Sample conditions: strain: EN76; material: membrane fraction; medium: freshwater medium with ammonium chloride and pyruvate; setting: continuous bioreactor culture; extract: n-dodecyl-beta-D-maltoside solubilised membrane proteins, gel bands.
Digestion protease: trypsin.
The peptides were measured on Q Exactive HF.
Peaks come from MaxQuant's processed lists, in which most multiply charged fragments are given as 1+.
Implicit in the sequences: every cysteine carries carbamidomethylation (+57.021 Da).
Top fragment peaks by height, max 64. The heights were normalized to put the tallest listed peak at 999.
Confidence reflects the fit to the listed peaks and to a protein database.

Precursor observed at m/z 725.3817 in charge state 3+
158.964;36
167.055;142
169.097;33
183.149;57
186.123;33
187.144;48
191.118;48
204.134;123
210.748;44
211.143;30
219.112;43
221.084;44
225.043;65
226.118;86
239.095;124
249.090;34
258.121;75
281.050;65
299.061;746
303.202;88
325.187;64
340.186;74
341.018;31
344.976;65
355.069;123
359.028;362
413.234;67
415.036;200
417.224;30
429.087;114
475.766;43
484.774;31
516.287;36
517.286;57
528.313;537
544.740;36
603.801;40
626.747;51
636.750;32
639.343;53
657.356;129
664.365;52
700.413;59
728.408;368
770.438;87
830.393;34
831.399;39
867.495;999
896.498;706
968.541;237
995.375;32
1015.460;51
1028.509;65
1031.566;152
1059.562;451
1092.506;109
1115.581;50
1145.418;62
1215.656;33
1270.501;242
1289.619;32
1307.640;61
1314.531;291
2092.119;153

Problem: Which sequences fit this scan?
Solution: YPRPTLPAYM(+15.99)TPIEPQVGK, probability 99%

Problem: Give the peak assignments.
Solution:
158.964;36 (unknown)
167.055;142 (unknown)
169.097;33 (internal-PA)
183.149;57 (internal-LP-CO)
186.123;33 (y2-H2O)
187.144;48 (unknown)
191.118;48 (unknown)
204.134;123 (y2)
210.748;44 (unknown)
211.143;30 (internal-LP)
219.112;43 (unknown)
221.084;44 (unknown)
225.043;65 (unknown)
226.118;86 (internal-PQ)
239.095;124 (unknown)
249.090;34 (internal-M(+15.99)T)
258.121;75 (unknown)
281.050;65 (unknown)
299.061;746 (unknown)
303.202;88 (y3)
325.187;64 (internal-PQV)
340.186;74 (internal-PIE)
341.018;31 (unknown)
344.976;65 (unknown)
355.069;123 (unknown)
359.028;362 (unknown)
413.234;67 (b7++)
415.036;200 (unknown)
417.224;30 (b3)
429.087;114 (unknown)
475.766;43 (y9-H2O++)
484.774;31 (y9++)
516.287;36 (unknown)
517.286;57 (unknown)
528.313;537 (y5)
544.740;36 (unknown)
603.801;40 (b10++)
626.747;51 (unknown)
636.750;32 (unknown)
639.343;53 (y6-H2O)
657.356;129 (y6)
664.365;52 (internal-PIEPQV)
700.413;59 (a6)
728.408;368 (b6)
770.438;87 (y7)
830.393;34 (unknown)
831.399;39 (unknown)
867.495;999 (y8)
896.498;706 (b8)
968.541;237 (y9)
995.375;32 (unknown)
1015.460;51 (unknown)
1028.509;65 (unknown)
1031.566;152 (a9)
1059.562;451 (b9)
1092.506;109 (unknown)
1115.581;50 (y10)
1145.418;62 (unknown)
1215.656;33 (unknown)
1270.501;242 (unknown)
1289.619;32 (unknown)
1307.640;61 (b11)
1314.531;291 (unknown)
2092.119;153 (unknown)

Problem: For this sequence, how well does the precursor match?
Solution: Compared with the calculated m/z (725.3820), the error amounts to -0.4 ppm.

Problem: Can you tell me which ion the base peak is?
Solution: It is y8 at m/z 867.495: the last 8 residues (PIEPQVGK), charge 1+.

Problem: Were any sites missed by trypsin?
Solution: No, none.

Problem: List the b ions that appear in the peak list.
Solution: b3, b6, b7, b8, b9, b10 and b11.